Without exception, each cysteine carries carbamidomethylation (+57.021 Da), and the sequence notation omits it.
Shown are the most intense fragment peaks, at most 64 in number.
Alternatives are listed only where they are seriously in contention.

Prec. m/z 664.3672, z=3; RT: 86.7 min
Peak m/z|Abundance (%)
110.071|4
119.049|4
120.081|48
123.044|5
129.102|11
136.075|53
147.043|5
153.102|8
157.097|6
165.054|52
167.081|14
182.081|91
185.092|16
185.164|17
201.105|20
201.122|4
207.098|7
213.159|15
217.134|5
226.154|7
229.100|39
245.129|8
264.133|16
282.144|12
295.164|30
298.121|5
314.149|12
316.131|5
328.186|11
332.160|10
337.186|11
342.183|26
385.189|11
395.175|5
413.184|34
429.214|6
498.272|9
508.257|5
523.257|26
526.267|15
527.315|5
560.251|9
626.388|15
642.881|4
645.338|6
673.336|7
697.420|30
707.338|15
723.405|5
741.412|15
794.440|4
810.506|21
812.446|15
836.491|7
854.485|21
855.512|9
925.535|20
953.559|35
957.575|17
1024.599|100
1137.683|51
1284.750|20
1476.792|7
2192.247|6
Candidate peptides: {"VLDPKSTIVAIFPSPMLY": "99%"}
Mods: none
Formula: C95H151N19O25S
Theoretical neutral mass: 1990.0849 Da
Matched intensity: 72%
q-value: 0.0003
Order not shown by the fragments: V1-L2, P4-T7, I8-V9, P13-S14, P15-M16
Identified fragments:
| m/z | ion |
|---|---|
| 1024.599 | b10 |
| 182.081 | y1 |
| 136.075 | Y immonium |
| 1137.683 | b11 |
| 120.081 | F immonium |
| 229.100 | int. PM |
| 953.559 | b9 |
| 413.184 | int. PSPM |
| 295.164 | y2 |
| 523.257 | y4 |
| 342.183 | int. PML |
| 1284.750 | b12 |
| 201.105 | int. PM-CO |
| 185.164 | a2 |
| 264.133 | int. PSP-H2O |
| 185.092 | int. PS |
| 707.338 | y6 |
| 526.267 | int. PSPML |
| 213.159 | b2 |
| 741.412 | b7 |
| 626.388 | int. PKSTIV |
| 167.081 | int. PS-H2O |
| 282.144 | int. PSP |
| 314.149 | int. FPS-H2O |
| 328.186 | b3 |
| 332.160 | int. FPS |
| 245.129 | int. FP |
| 836.491 | b8-H2O |
| 226.154 | int. PK |
| 429.214 | int. FPSP |
| 157.097 | int. PS-CO |
| 723.405 | b7-H2O |
| 527.315 | int. PKSTI |
| 298.121 | int. SPM-H2O |
| 217.134 | int. FP-CO |
| 316.131 | int. SPM |
| 642.881 | b12 2+ |

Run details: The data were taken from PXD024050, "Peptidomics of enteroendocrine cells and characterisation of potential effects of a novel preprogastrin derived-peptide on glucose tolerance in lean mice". The sample originates from Mus musculus. Sample preparation did not include digestion with a protease. Spectrometer: Q Exactive.